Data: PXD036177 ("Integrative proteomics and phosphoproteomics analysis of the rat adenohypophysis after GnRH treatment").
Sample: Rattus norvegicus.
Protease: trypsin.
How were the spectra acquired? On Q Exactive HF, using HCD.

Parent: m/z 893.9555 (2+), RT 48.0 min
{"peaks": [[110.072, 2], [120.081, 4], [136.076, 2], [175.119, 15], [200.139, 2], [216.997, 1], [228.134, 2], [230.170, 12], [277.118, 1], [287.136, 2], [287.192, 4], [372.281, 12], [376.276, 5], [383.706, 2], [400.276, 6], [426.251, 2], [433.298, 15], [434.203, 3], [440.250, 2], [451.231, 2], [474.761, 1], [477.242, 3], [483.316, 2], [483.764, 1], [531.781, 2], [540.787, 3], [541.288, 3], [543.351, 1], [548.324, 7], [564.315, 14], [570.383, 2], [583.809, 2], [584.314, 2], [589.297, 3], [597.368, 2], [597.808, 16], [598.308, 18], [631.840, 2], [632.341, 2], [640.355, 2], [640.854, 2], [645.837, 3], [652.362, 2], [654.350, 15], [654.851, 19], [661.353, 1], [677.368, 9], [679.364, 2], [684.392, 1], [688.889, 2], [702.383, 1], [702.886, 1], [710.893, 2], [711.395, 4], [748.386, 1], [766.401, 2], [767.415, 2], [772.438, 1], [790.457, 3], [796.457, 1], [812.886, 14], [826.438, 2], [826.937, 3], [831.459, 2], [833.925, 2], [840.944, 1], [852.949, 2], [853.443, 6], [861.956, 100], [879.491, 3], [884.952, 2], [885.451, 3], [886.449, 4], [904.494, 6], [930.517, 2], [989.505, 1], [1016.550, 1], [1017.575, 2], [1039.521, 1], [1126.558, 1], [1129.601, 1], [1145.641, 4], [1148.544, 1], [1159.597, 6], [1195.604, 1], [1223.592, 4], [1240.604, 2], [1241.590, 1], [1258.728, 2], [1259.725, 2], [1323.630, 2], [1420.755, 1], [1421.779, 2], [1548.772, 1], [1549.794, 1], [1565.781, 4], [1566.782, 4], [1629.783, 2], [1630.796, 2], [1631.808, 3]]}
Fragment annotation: y_1 175.119; y_3 451.231; y_4 564.315; y_8 1039.521; y_9 1126.558; y_10 1240.604; b_1 287.192; b_2 400.276; b_4 661.353; b_5 748.386; b_9 1223.592; y_2-NH3 287.136; y_3-NH3 434.203; y_11-CH4SO 1323.630; b_3-CH4SO 483.316; b_5-CH4SO 684.392; b_6-CH4SO 831.459; b_9-CH4SO 1159.597; a_2 372.281; a_9 1195.604; prec-CH4SO++ 861.956; prec-H2O++ 884.952; immonium F 120.081; intact tag 230.170; prec-H2O++ isotope 885.451
First choice: [TMT6plex]-GIM[Oxidation]NSFVNDIFER, firm
Mods: a TMT 6/10/11-plex tag on the N-terminus and oxidation on M3
Elemental formula: C76[13C]4H124N19[15N]O24S
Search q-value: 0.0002
Order not fixed by the main ion series: F6-D9, F11-E12